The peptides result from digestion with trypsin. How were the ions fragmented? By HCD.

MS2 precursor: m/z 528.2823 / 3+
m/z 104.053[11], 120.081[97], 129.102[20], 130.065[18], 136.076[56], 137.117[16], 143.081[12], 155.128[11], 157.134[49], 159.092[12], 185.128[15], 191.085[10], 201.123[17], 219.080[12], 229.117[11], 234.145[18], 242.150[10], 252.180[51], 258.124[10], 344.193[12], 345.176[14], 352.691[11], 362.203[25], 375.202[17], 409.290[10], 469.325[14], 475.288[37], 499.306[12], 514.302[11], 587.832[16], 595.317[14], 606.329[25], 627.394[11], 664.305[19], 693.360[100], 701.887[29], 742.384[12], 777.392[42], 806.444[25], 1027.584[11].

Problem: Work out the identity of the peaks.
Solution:
| m/z | ion |
|---|---|
| 234.145 | y2+ +SK |
| 362.203 | y3+ +Q |
| 475.288 | y4+ +I |
| 606.329 | y5+ +M |
| 693.360 | y6+ +S |
| 806.444 | y7+ +L |
| 664.305 | b5+ |
| 777.392 | b6+ +L |
| 129.102 | y1-H2O+ |
| 344.193 | y3-H2O+ |
| 345.176 | y3-NH3+ |
| 191.085 | internal SM-CO |
| 201.123 | internal LS |
| 219.080 | internal SM |
| 242.150 | internal IQ |
| 258.124 | internal AW |
| 499.306 | internal KAWL |
| 104.053 | Imm-M |
| 136.076 | Imm-Y |
| 159.092 | Imm-W |

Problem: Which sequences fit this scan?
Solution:
#1 YDKAWLLSMIQSK, very high, 99%